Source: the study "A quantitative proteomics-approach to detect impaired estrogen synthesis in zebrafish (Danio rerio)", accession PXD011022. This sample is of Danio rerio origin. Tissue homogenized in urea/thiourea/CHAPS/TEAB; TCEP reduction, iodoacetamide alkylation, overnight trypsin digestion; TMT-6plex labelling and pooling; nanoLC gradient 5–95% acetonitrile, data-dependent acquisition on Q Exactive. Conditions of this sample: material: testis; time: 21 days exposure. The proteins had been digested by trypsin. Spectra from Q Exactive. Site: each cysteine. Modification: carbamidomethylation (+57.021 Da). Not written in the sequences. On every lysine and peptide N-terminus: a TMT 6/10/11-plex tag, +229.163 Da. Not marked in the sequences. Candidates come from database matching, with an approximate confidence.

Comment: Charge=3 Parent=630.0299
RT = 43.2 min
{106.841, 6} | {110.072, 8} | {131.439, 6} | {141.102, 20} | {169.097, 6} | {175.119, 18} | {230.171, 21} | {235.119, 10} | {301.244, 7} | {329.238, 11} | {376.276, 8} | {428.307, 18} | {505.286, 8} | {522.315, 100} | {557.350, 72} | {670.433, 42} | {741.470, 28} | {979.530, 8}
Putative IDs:
1) VVEIAPATQLDPHLR (prob. 99%)
Elemental formula: C82[13C]4H143N22[15N]O24
Theoretical neutral mass: 1887.0781 Da
Backbone bonds with an ion: 8 of 14
Protein match: Pyruvate carboxylase (pcxa, A0A0R4IFJ4)
Order taken from the database: P6-A7, T8-D11, P12-L14
Ions assigned:
522.315  y4
557.350  b3
670.433  b4
741.470  b5
230.171  intact tag
141.102  int(AP-28)
428.307  b2
175.119  y1
329.238  b1
235.119  int(PH)
110.072  immonium H
979.530  y8
505.286  y4-17
301.244  a1
169.097  int(AP)